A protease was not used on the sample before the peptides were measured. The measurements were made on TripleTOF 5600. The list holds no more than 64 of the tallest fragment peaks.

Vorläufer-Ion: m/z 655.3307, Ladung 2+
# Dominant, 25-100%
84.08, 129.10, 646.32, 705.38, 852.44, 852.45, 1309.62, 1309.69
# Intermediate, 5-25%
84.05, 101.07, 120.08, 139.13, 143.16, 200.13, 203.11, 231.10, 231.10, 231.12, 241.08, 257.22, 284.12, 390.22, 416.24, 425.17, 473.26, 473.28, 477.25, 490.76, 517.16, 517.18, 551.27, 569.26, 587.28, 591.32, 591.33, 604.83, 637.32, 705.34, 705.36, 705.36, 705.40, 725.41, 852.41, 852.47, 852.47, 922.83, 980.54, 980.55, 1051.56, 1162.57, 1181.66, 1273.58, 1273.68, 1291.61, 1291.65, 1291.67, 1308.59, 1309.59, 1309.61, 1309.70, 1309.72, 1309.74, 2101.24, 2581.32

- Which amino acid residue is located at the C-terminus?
  F = phenylalanine.

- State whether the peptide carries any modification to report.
  Negative.

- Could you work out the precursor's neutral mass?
  Mass (neutral) 1308.647 Da, computed as (m/z − 1.00728) × 2.

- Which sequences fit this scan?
  * EEAKFNPRATF, 0.90

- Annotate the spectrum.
  y(5): 591.33
y(6): 705.36
y(7): 852.44
y(8): 980.54
y(8)^2: 490.76
y(9): 1051.56
y(4)-NH3: 477.25
b(2)-H2O: 241.08
b(5)-H2O: 587.28
a(2): 231.10
parent-H2O^2: 646.32
K-NH3 immonium: 84.08
F immonium: 120.08

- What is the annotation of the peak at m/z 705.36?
  The ion at m/z 705.36 is y(6), corresponding to the last 6 residues (NPRATF), charge 1+.

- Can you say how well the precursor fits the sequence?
  The computed m/z is 655.3304; the error is therefore +0.5 ppm.